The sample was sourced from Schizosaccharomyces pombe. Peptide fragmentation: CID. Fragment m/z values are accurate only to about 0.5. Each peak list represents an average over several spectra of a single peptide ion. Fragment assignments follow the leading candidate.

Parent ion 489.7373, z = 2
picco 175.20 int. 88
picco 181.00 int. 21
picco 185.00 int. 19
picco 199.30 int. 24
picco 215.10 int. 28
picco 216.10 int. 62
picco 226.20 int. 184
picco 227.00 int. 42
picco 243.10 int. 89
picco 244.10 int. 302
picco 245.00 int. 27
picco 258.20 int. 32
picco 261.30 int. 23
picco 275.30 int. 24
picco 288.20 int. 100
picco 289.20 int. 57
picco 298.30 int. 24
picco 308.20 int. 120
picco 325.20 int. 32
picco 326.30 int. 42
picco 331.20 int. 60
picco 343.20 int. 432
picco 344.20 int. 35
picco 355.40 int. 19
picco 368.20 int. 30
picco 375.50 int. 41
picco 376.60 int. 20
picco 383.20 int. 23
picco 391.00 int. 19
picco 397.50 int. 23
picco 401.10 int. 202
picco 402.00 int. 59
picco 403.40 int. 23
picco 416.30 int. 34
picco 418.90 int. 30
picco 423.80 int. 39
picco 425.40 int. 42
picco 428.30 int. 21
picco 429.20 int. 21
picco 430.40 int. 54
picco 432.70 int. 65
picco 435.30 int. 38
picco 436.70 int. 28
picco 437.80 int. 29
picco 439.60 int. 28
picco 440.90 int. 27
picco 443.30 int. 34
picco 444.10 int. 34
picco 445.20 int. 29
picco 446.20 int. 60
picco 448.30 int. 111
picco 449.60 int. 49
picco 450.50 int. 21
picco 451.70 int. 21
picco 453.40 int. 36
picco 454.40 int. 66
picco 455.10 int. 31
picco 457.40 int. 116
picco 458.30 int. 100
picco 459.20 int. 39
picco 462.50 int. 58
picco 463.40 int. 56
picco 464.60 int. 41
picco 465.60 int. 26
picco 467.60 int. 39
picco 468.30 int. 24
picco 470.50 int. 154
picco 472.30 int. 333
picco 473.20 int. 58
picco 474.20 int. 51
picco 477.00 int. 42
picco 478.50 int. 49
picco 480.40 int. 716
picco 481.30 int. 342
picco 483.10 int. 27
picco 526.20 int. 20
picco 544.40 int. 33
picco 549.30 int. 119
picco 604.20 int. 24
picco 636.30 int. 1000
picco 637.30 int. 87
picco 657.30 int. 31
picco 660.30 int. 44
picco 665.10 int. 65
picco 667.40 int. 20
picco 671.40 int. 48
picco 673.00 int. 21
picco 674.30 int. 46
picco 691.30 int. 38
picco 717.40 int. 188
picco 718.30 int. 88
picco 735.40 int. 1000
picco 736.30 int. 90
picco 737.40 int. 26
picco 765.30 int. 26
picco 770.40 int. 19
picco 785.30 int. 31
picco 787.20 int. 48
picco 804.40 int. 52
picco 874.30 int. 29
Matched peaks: 175.20: y1 +R, 288.20: y2 +L, 435.30: y3 +M(+15.99), 549.30: y4 +N, 636.30: y5 +S, 735.40: y6 +V, 244.10: b2 +NE, 343.20: b3 +V, 691.30: b6 +SNM(+15.99), 804.40: b7 +L, 717.40: y6-H2O, 226.20: b2-H2O, 325.20: b3-H2O, 526.20: b5-H2O, 674.30: b6-NH3, 216.10: a2, 480.40: precursor-H2O(2+), 637.30: y5 M+1, 718.30: y6-H2O M+1, 736.30: y6 M+1
Best hit: NEVSNM(+15.99)LR, very strong, 99%
Elemental formula: C38H67N13O15S
Calculated mass: 977.4600 Da
Protein: LETM1 domain-containing protein mdm28, mitochondrial (mdm28, O13920)
Protein positions: 211-218
Species: Schizosaccharomyces pombe